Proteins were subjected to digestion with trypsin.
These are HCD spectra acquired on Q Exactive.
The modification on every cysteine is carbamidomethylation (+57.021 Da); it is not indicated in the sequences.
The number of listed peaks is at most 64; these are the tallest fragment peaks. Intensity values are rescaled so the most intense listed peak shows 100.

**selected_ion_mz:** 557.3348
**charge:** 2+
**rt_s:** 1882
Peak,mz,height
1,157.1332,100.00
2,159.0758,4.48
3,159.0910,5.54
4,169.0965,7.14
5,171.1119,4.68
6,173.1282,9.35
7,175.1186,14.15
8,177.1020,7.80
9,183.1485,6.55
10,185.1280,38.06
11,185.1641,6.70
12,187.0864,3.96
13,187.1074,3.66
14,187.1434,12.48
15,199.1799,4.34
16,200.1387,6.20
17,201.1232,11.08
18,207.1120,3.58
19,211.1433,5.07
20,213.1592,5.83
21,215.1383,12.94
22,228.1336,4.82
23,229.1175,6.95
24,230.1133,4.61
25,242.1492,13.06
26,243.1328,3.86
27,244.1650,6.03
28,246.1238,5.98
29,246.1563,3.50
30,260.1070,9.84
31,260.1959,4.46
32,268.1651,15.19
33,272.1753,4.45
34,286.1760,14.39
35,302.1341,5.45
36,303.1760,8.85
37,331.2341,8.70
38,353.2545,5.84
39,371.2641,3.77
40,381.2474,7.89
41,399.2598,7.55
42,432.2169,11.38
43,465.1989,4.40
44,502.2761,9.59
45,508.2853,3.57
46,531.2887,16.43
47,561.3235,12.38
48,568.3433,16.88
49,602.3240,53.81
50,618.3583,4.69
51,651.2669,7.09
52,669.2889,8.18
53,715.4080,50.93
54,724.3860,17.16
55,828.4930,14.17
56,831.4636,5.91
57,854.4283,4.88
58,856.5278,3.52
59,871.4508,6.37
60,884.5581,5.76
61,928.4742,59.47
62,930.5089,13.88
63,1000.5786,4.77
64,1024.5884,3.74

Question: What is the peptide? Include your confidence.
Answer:
1. LATLLAVEGAR, probability 0.99

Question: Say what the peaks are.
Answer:
157.1332  a2
171.1119  int. AV
175.1186  y1
185.1280  b2
187.1434  int. TL-CO
201.1232  int. VE-CO
215.1383  int. TL
229.1175  int. VE
246.1563  y2
268.1651  b3-H2O
286.1760  b3
303.1760  y3
371.2641  a4
381.2474  b4-H2O
399.2598  b4
432.2169  y4
531.2887  y5
602.3240  y6
715.4080  y7
828.4930  y8
1000.5786  y10
Apparently also in the isolation window: AIGFYTEAIK (2+, m/z 556.80): b3 242.1492, y2 260.1959, y3 331.2341, y5 561.3235, y6 724.3860, y7 871.4508, y8 928.4742